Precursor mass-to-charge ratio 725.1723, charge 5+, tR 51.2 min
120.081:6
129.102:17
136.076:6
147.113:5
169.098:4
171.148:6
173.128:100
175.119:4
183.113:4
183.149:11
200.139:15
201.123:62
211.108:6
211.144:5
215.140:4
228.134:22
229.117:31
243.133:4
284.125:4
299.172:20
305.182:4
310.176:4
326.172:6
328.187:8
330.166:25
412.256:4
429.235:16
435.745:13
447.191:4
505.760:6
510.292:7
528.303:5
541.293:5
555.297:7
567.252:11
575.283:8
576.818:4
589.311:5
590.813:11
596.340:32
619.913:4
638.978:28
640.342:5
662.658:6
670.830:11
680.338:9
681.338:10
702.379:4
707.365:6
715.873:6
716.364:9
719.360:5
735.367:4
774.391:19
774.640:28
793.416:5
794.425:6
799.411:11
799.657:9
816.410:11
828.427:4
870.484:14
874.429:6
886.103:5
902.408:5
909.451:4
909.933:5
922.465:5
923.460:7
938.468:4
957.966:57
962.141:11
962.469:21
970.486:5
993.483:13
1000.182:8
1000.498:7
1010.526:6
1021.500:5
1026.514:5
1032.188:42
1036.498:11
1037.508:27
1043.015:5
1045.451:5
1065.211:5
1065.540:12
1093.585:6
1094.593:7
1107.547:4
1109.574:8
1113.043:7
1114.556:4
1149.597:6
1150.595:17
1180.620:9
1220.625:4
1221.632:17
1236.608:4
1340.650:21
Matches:
  TVEVVPIDIANKEEVAPADYKPEEDPALFHSAK [confident, 99%]
Modifications: none
Formula: C163H253N39O54
Calculated mass: 3620.8250 Da
Explained intensity: 59%
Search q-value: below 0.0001
Labelled peaks:
| m/z | ion |
|---|---|
| 173.13 | a2+ |
| 201.12 | b2+ |
| 957.97 | y17++ |
| 1032.19 | y28+++ |
| 229.12 | internal-VE |
| 638.98 | y17+++ |
| 330.17 | b3+ |
| 962.47 | y26+++ isotope |
| 1340.65 | y12+ |
| 299.17 | internal-IAN |
| 129.10 | y1-H2O+ |
| 429.24 | b4+ |
| 200.14 | y2-H2O+ |
| 870.48 | y8+ |
| 993.48 | y18++ |
| 435.75 | y8++ |
| 1065.54 | y29+++ isotope |
| 183.15 | internal-PI-CO |
| 962.14 | y26+++ |
| 816.41 | y14++ |
| 670.83 | y12++ |
| 328.19 | internal-VEV |
| 575.28 | internal-PADYK |
| 510.29 | b5-H2O+ |
| 326.17 | internal-PID |
| 211.11 | internal-VE-H2O |
| 662.66 | y18+++ |
| 120.08 | imm. F |
| 136.08 | imm. Y |
| 1065.21 | y29+++ |
| 211.14 | internal-PI |
| 528.30 | b5+ |
| 589.31 | y5+ |
| 1043.02 | y19++ |
| 147.11 | y1+ |
| 886.10 | y24+++ |
| 284.13 | internal-PAD |
| 1107.55 | y20++ |
| 1114.56 | y10+ |
| 183.11 | b2-H2O+ |
| 305.18 | y3+ |
| 169.10 | internal-AP |
| 447.19 | internal-PADY |
| 310.18 | internal-VEV-H2O |

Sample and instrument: The analysed material came from Scophthalmus maximus. Conditions of this sample: material: liver lipid droplets; time: 48 hours post-injection; treatment: PBS injection (control). The sample was digested using trypsin. The spectra come from Q Exactive HF, and fragmentation was by HCD.